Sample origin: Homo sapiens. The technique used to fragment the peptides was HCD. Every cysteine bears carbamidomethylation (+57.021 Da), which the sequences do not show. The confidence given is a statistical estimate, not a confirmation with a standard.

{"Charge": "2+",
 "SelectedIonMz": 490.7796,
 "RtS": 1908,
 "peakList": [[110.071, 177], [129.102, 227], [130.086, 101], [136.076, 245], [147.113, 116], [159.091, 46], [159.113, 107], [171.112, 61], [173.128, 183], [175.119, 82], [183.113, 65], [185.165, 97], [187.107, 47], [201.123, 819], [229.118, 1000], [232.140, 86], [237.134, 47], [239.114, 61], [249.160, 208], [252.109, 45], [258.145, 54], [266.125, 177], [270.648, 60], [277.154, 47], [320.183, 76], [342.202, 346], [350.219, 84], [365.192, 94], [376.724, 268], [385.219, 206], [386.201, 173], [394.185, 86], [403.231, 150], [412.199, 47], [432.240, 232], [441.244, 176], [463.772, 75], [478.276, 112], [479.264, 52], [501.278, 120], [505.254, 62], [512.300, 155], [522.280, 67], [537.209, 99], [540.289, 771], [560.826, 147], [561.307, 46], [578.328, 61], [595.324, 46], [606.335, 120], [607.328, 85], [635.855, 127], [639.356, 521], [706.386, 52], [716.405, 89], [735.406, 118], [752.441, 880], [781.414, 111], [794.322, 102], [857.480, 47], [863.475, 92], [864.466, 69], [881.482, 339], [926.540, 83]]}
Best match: VELVHQQK (0.99)
Elemental formula: C43H73N13O13 | Theoretical neutral mass: 979.5451 Da | Precursor error: -0.4 ppm | Bond coverage: 7 of 7 | Source protein: THO complex subunit 2 (THOC2, Q8NI27) | Position in protein: 1000-1007 | Taxon: Homo sapiens
Peak identities:
110.071,imm. H
129.102,y1-H2O
130.086,y1-NH3
147.113,y1
201.123,a2
229.118,b2
237.134,internal VH
258.145,y2-NH3
266.125,internal HQ
270.648,y4^2+
320.183,y5^2+
342.202,b3
350.219,internal LVH
365.192,internal VHQ
376.724,y6^2+
385.219,y3-H2O
386.201,y3-NH3
394.185,internal HQQ
403.231,y3
432.240,y7-H2O^2+
441.244,y7^2+
478.276,internal LVHQ
479.264,internal ELVH
522.280,y4-H2O
540.289,y4
578.328,b5
639.356,y5
706.386,b6
752.441,y6
863.475,y7-H2O
881.482,y7